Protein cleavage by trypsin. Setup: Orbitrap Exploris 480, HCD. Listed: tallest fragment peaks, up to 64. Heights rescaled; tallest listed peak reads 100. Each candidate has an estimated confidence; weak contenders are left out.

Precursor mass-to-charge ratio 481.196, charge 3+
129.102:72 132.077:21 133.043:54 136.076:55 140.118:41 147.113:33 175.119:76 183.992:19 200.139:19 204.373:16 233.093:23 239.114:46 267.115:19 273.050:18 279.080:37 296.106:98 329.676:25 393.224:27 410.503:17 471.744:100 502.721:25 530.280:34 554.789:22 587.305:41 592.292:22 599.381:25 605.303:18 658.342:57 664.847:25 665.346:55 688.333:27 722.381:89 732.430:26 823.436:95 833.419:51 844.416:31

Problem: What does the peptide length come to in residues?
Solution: 12 residues.

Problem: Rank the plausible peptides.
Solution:
1. C(cam)YNC(cam)GEAGHFAR - 0.99

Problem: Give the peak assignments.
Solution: y1 175.119; y3 393.224; y4 530.280; y5 587.305; y6 658.342; y6++ 329.676; y8 844.416; y9++ 502.721; a1 133.043; a2 296.106; imm(Y) 136.076

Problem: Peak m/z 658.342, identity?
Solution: mz=658.342; ion=y6; description=the last 6 residues (AGHFAR), charge 1+

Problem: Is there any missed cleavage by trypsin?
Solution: No.